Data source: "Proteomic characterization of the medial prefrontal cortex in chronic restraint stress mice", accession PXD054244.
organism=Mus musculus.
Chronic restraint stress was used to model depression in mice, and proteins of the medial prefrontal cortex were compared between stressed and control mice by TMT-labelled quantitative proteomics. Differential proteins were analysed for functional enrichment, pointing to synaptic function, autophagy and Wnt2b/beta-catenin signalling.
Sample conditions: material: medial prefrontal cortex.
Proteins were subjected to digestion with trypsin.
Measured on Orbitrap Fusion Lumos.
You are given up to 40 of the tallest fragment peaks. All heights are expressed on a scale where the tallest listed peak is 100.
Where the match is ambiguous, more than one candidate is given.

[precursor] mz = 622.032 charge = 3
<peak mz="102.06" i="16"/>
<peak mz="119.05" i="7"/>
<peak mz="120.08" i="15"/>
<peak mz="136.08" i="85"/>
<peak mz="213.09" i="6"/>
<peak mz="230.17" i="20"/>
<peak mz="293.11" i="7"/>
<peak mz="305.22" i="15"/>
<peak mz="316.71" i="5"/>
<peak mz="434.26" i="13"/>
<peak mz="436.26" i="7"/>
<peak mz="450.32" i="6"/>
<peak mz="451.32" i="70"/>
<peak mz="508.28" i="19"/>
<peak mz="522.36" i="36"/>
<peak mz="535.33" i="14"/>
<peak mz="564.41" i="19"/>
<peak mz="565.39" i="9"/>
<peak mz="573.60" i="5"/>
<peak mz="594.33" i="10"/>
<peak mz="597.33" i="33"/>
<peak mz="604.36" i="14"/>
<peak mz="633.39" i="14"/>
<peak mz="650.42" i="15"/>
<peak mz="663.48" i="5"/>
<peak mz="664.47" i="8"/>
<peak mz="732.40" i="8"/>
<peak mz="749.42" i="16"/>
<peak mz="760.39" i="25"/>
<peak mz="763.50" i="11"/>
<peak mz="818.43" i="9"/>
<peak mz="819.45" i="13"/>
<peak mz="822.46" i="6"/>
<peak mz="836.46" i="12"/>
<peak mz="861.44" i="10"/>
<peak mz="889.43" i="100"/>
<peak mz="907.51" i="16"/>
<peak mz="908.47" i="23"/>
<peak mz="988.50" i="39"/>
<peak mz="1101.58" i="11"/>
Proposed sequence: [TMTpro]-EYYEVIIQAK[TMTpro], high, 99%
Chemical formula: C75[13C]14H140N14[15N]4O24
Calculated monoisotopic mass: 1863.0639 Da
Backbone bonds with an ion: 9 of 9
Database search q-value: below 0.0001
Taxon: Mus musculus
Neutral mass: 1863.074 Da
Residues whose order the peaks leave open: none
Peak annotations:
imm(E)	102.06
imm(Y)	136.08
internal YE	293.11
tag ion	305.22
b1	434.26
y1	451.32
y2	522.36
b2	597.33
y3-NH3	633.39
y3	650.42
a3	732.40
b3	760.39
y4	763.50
b4	889.43
b5	988.50
b6	1101.58